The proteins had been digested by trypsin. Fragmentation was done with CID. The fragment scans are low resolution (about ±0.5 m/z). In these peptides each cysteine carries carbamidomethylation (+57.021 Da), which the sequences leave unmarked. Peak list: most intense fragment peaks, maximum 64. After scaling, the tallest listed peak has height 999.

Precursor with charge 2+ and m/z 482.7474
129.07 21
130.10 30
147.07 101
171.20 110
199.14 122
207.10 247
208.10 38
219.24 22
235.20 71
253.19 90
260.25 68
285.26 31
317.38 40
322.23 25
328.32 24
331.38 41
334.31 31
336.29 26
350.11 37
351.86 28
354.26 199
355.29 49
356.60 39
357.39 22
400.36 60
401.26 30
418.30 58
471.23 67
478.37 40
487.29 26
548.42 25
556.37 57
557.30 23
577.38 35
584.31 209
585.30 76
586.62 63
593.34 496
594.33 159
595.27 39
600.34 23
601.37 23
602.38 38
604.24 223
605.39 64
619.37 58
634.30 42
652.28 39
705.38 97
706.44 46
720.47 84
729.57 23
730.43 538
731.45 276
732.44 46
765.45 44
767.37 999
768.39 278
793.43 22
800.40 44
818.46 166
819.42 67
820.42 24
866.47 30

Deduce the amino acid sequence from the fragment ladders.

The neutral mass calculated from the precursor m/z 482.7474 and charge 2+ is 963.480 Da.

y ladder, read from the C-terminal end, beginning with water plus a proton (19.018):
y1 147.07: +128.05 = K/Q
y2 260.25: +113.18 = L/I
y3 331.38: +71.13 = A
y4 478.37: +146.99 = F
y5 593.34: +114.97 = D
y6 730.43: +137.09 = H
Spacing between the final y ion and MH+: 234.06 = a mass that would fit A + Y, or F + S, or H + P, or M(+15.99) + S

Beginning at a proton (1.007), read the b ions from the N-terminus:
b2 235.20: +234.19 = a mass that would fit A + Y, or F + S, or H + P, or M(+15.99) + S
b4 487.29: +252.09 = a mass that would fit D + H
b5 634.30: +147.01 = F
b6 705.38: +71.08 = A
b7 818.46: +113.08 = L/I
Last b -> MH+ - H2O (whole peptide): 128.02 = K/Q

Putting the steps together: [234.19 Da]HDFAL(K/Q). This is not a full sequence. Each L may be isoleucine.

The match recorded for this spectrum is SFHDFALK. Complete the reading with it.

The gap of 234.19 is SF, calculated 234.100.
The peptide's calculated mass is 963.481 Da.

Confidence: very high
Peaks accounted for: {"130.10": "y1-NH3", "147.07": "y1", "207.10": "a2", "235.20": "b2", "260.25": "y2", "331.38": "y3", "354.26": "b3-H2O", "355.29": "b3-H2O isotope", "478.37": "y4", "487.29": "b4", "593.34": "y5", "594.33": "y5 isotope", "634.30": "b5", "705.38": "b6", "706.44": "b6 isotope", "730.43": "y6", "731.45": "y6 isotope", "800.40": "b7-H2O", "818.46": "b7", "819.42": "b7 isotope"}